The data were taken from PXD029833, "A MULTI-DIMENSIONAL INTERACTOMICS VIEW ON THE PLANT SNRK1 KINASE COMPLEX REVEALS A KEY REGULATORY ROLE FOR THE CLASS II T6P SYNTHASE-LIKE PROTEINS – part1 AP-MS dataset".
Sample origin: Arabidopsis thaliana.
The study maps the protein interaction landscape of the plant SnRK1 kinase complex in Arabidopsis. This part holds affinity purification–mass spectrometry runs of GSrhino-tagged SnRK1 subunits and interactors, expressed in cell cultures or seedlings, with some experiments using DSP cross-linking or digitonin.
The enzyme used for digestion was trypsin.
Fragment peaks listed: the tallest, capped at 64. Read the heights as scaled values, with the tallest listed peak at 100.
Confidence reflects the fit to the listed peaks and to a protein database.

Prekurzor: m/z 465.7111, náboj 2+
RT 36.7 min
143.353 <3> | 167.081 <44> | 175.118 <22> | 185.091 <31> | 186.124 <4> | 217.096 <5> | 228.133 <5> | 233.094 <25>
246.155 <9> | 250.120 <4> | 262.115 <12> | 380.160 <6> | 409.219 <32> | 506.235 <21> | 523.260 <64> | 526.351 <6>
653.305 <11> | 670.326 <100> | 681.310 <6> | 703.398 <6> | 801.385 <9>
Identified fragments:
y(1)+	175.118
y(2)+	246.155
y(3)+	409.219
y(4)+	523.260
y(5)+	670.326
y(4)-NH3+	506.235
y(5)-NH3+	653.305
a(2)+	233.094
a(3)+	380.160
Possible peptides:
* EMFNYAR (confident, 99%)
Modifications: none
Chemical formula: C41H59N11O12S
Theoretical neutral mass: 929.4065 Da
Intensity explained: 68%
Backbone bonds with an ion: 5 of 6
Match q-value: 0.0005